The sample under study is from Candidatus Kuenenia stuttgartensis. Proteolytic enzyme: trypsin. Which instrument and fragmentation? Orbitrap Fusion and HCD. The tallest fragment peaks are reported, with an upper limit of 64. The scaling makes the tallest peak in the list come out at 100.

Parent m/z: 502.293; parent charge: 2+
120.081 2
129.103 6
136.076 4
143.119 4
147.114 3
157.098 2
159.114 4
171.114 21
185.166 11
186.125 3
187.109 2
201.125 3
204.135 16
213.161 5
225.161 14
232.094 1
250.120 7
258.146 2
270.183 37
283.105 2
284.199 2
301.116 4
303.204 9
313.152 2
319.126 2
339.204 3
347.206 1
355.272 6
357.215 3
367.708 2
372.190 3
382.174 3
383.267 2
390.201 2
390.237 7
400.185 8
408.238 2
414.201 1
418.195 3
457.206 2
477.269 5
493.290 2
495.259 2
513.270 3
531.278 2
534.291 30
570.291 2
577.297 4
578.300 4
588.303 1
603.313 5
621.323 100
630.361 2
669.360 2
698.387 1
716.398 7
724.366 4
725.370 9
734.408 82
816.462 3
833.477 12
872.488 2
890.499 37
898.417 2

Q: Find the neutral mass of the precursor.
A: Take the m/z, subtract 1.00728, multiply what remains by 2, and you get 1002.571 Da.

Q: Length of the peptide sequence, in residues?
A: Residues: 11.

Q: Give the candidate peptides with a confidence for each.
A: LGVLSGSSVGK - 99%

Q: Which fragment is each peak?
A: {"y1-H2O": 129.103, "a2": 143.119, "y1": 147.114, "internal-GV": 157.098, "b2": 171.114, "internal-VL-CO": 185.166, "y2-H2O": 186.125, "y2-NH3": 187.109, "internal-LS": 201.125, "y2": 204.135, "internal-VL": 213.161, "internal-SGS": 232.094, "internal-LSG": 258.146, "b3": 270.183, "y3": 303.204, "internal-SGSS": 319.126, "a4": 355.272, "internal-GVLS": 357.215, "y8²⁺": 367.708, "b4": 383.267, "y4": 390.237, "y9-H2O²⁺": 408.238, "y5": 477.269, "precursor-H2O²⁺": 493.290, "y6": 534.291, "y7-H2O": 603.313, "y7": 621.323, "y8-H2O": 716.398, "y8": 734.408, "y9": 833.477, "y10-H2O": 872.488, "y10": 890.499}

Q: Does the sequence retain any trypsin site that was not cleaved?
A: No missed sites.

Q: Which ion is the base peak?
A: The peak at m/z 621.323 comes from y7, that is, the last 7 residues (SGSSVGK), charge 1+.